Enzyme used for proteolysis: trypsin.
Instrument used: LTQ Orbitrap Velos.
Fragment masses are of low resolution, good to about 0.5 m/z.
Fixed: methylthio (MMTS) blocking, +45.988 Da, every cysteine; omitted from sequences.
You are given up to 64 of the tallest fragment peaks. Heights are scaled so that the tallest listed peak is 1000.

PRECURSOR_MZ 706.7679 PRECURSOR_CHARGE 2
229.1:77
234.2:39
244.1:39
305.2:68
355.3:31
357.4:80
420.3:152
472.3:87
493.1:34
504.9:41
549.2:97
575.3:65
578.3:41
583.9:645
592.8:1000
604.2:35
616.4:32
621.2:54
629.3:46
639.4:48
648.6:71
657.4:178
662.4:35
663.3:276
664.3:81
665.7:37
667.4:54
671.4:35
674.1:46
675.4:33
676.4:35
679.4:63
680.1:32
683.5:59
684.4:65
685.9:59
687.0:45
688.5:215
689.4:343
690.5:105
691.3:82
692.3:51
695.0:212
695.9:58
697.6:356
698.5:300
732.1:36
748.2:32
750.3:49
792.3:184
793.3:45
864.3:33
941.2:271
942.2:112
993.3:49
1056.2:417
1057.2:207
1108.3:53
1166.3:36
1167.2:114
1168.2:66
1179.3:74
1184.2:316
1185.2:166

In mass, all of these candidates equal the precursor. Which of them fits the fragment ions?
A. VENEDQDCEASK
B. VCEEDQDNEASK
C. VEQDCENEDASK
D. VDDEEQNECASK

Result: C, VEQDCENEDASK. Matching b and y ions: 11 for A, 7 for B, 20 for C and 6 for D.

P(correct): 0.99
Annotated peaks:
229.1	b2
234.2	y2
305.2	y3
420.3	y4
472.3	b4
549.2	y5
583.9	y10-H2O++
592.8	y10++
604.2	b5-NH3
621.2	b5
657.4	y11++
663.3	y6
664.3	y6 isotope
697.6	parent-H2O++
732.1	b6-H2O
750.3	b6
792.3	y7
793.3	y7 isotope
864.3	b7
941.2	y8
942.2	y8 isotope
993.3	b8
1056.2	y9
1057.2	y9 isotope
1108.3	b9
1179.3	b10
1184.2	y10
1185.2	y10 isotope